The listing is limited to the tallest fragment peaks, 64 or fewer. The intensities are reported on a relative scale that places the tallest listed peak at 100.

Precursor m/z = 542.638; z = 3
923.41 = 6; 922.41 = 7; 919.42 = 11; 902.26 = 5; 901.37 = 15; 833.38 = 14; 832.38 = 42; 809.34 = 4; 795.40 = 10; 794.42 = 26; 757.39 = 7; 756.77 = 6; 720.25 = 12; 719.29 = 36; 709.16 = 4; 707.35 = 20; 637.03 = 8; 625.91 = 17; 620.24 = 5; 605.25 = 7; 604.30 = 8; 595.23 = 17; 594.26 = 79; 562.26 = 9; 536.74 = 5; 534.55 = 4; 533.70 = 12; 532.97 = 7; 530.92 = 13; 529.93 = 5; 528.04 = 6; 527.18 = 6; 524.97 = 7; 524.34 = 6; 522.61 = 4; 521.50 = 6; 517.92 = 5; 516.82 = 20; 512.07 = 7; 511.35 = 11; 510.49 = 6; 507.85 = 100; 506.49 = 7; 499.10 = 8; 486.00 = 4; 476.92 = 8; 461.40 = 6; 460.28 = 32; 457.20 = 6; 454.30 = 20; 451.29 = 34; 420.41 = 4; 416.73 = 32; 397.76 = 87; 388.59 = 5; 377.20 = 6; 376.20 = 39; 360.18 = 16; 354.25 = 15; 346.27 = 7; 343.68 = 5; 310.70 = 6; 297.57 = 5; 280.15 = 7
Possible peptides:
1. [TMT6plex]-M[Oxidation]NEVISLW[Dioxidation]K[TMT6plex] [90%]
Formula: C67[13C]8H122N14[15N]2O21S; Monoisotopic mass: 1624.8900 Da; Intensity explained: 73%; Cleavages seen: 6 of 8; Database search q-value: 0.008; Protein: Spectrin alpha chain, non-erythrocytic 1 (Sptan1, P16546); Residues: 653-661; Taxon: Mus musculus; Neutral mass: 1624.892 Da; Residues the ladder does not order: M1-E3
Peak identities:
- 507.85: b7-H2O^2
- 397.76: y4^2
- 594.26: y2
- 832.38: b5
- 376.20: y1
- 719.29: b4
- 451.29: b6-H2O^2
- 416.73: b5^2
- 460.28: b6^2
- 794.42: y4
- 454.30: y5^2
- 516.82: b7^2
- 707.35: y3
- 595.23: y2 13C
- 625.91: b8^2
- 360.18: b4^2
- 354.25: y3^2
- 901.37: b6-H2O
- 833.38: b5 13C
- 720.25: b4 13C
- 919.42: b6
- 795.40: y4 13C
- 902.26: b6-H2O 13C
- 620.24: b3

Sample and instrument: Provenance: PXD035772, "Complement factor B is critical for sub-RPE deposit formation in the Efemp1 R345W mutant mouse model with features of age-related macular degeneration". Organism of origin: Mus musculus. The digesting enzyme was trypsin. Fragmentation was carried out by CID, with Orbitrap Fusion Lumos as the instrument. Low-resolution MS/MS; allow 0.5 m/z on fragment masses.